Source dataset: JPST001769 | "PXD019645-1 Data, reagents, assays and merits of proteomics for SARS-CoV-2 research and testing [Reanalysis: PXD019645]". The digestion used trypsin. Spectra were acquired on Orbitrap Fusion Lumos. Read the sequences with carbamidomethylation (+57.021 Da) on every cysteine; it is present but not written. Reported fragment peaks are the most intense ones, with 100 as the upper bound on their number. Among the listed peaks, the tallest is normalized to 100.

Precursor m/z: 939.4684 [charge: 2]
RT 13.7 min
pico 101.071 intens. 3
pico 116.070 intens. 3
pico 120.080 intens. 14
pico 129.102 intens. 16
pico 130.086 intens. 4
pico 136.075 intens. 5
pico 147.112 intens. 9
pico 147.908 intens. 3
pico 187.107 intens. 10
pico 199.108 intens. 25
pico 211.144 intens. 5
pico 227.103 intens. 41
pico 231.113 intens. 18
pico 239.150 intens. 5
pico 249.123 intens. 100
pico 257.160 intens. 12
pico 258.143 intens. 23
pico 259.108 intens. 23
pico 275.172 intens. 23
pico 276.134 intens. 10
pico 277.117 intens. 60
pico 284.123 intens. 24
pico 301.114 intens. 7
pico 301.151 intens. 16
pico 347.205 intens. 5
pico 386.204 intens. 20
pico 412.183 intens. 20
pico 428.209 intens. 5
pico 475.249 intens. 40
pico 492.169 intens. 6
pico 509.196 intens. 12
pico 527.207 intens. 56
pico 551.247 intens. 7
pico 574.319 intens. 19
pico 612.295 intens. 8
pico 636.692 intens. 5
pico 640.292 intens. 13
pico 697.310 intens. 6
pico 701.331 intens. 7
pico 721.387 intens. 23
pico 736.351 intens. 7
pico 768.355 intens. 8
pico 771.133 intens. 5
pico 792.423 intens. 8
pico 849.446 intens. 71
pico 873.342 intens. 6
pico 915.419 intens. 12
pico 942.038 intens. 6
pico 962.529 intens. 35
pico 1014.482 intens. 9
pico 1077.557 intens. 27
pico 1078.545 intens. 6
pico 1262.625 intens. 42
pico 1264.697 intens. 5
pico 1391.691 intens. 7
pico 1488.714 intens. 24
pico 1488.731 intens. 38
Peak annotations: 147.112 = y1, 275.172 = y2, 475.249 = y4, 574.319 = y5, 721.387 = y6, 792.423 = y7, 849.446 = y8, 962.529 = y9, 1077.557 = y10, 1262.625 = y12, 1391.691 = y13, 1488.731 = y14, 277.117 = b2, 129.102 = y1-H2O, 130.086 = y1-NH3, 257.160 = y2-H2O, 258.143 = y2-NH3, 386.204 = y3-H2O, 736.351 = y14-NH3(2+), 259.108 = b2-H2O, 249.123 = a2, 199.108 = int. PE-CO, 211.144 = int. LP, 227.103 = int. PE, 276.134 = int. GAF, 284.123 = int. PEG, 301.114 = int. GQD, 412.183 = int. PEGQ, 527.207 = int. PEGQD, 640.292 = int. PEGQDI, 101.071 = imm Q, 120.080 = imm F
Best candidate: EFLPEGQDIGAFVAEQK
Match probability: 99%
Molecular formula: C85H128N20O28
Monoisotopic mass: 1876.9207 Da
Stretches of unproven order: E1-F2, G6-Q7, A14-E15